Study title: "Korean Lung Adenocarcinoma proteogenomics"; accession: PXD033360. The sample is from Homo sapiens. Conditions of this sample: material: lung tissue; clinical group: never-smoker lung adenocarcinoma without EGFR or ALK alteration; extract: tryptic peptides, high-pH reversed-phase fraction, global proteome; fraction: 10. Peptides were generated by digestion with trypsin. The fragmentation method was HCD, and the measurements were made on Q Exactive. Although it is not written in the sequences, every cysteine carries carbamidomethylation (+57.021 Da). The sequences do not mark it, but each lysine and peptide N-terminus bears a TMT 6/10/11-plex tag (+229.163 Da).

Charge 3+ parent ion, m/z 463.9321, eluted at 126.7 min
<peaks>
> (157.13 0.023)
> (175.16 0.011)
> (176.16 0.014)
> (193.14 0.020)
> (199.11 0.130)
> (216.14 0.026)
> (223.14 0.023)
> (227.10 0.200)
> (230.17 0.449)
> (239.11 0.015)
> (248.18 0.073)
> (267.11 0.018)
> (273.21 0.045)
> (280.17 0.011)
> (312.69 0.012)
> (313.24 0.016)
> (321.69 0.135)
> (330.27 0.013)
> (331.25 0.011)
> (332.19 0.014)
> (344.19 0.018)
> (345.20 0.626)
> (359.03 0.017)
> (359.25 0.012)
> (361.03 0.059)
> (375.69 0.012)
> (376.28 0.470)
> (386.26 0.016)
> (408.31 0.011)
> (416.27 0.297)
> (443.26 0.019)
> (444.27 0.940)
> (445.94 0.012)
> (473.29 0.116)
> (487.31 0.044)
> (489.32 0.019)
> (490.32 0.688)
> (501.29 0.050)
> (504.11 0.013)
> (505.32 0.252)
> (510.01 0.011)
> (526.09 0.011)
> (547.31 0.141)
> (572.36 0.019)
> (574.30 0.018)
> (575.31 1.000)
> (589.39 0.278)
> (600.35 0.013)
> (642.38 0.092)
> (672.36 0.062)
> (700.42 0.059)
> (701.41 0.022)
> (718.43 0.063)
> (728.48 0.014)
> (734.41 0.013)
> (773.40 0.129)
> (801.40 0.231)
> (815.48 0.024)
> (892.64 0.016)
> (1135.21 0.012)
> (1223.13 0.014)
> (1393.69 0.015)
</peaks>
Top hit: DVMPEVNK
Certainty: 0.99
Modified residues: only the fixed ones
Molecular formula: C55[13C]8H106N12[15N]2O18S
Bonds covered: 7 of 7
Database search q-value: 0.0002
Protein: Glucose-6-phosphate isomerase (GPI, P06744)
Neutral mass: 1388.774 Da
Residues the ladder does not order: none
Explained peaks: 199.11 = internal-PE-CO | 227.10 = internal-PE | 230.17 = intact tag | 345.20 = b1 | 359.25 = y1-NH3 | 376.28 = y1 | 416.27 = a2 | 444.27 = b2 | 473.29 = y2-NH3 | 490.32 = y2 | 547.31 = a3 | 572.36 = y3-NH3 | 575.31 = b3 | 589.39 = y3 | 672.36 = b4 | 700.42 = y4-H2O | 718.43 = y4 | 773.40 = a5 | 801.40 = b5 | 815.48 = y5